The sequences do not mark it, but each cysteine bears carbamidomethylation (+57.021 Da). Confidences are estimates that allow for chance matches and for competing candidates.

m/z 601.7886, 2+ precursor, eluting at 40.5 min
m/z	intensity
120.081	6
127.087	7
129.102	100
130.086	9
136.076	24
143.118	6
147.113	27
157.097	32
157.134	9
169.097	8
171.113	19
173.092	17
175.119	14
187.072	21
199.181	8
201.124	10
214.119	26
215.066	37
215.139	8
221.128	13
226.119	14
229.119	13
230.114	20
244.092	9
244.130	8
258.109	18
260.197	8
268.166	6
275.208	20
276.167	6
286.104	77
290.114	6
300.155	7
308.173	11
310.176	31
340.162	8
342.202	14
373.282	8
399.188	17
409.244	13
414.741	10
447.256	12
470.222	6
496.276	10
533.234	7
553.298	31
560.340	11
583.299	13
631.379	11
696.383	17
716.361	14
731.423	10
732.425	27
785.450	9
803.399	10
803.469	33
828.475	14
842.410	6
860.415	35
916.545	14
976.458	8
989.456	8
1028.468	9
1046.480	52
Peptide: (carb)-LGEGSYGSVYK
Probability correct: 99%
Modifications: carbamylation on the N-terminus
Precursor error: +0.9 ppm
Matched intensity: 45%
Bond coverage: 10 of 10
Observed mass: 1201.563 Da
Order not shown by the fragments: none
Fragment assignments:
129.102 → a1
130.086 → y1-NH3
136.076 → imm Y
147.113 → y1
157.097 → b1
187.072 → int GE
214.119 → b2
226.119 → int GSV-H2O
244.092 → int GEG
244.130 → int GSV
310.176 → y2
409.244 → y3
496.276 → y4
553.298 → y5
716.361 → y6
803.399 → y7
842.410 → y8-H2O
860.415 → y8
989.456 → y9
1028.468 → y10-H2O
1046.480 → y10

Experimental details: Origin (species): Homo sapiens. The sample: clinical group: histologically normal; time: adult; material: monocytes; extract: basic reversed-phase peptide fractionation; method: basic reversed-phase fractionation, LTQ Orbitrap Elite; fraction: 19. Protein cleavage by trypsin. Frag. method: HCD.